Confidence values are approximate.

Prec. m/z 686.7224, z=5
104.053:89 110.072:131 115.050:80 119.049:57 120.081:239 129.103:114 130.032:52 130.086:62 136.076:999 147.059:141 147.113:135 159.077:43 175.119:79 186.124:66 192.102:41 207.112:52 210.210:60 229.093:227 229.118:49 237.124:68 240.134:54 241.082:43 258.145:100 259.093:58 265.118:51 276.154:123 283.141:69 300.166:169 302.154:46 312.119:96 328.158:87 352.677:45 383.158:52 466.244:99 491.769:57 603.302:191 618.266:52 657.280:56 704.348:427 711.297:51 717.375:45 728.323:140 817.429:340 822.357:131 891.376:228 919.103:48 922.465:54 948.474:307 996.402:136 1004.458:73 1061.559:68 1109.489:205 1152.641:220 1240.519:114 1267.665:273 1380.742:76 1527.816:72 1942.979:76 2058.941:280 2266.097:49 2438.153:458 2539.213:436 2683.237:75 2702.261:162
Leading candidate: GGNVEEAAYTGDGEHVNSDFLN[Deamidated]GLHKQEAIEK
Match confidence: 99%
Elemental formula: C146H221N41O55
Theoretical neutral mass: 3428.5757 Da
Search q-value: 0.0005
Source protein: Leucine--tRNA ligase (leuS, P36430)
Organism: Bacillus subtilis
Precursor neutral mass: 3428.576 Da
Order not shown by the fragments: E5-A7, G11-D12, G13-H15, N17-D19, G23-L24, H25-K26, Q27-I30
Fragment ions:
110.072 → immonium H
115.050 → b2
120.081 → immonium F
129.103 → y1-H2O
130.086 → y1-NH3
136.076 → immonium Y
147.113 → y1
159.077 → internal TG
229.093 → b3
229.118 → internal VE
237.124 → internal YT-CO
241.082 → internal EE-H2O
258.145 → y2-H2O
259.093 → internal EE
265.118 → internal YT
276.154 → y2
300.166 → a4
328.158 → b4
491.769 → y8²⁺
657.280 → b7
711.297 → b8-NH3
717.375 → y6
728.323 → b8
891.376 → b9
922.465 → y16²⁺
1152.641 → y10
1267.665 → y11
1380.742 → y12
1527.816 → y13
1942.979 → y17
2266.097 → y20
2438.153 → y22
2539.213 → y23
2702.261 → y24

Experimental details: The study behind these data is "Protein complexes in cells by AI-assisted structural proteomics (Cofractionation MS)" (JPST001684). The origin of the sample is Bacillus subtilis subsp. subtilis str. 168. The sample: strain: 168. The proteins had been digested by trypsin. Data acquired on Q Exactive.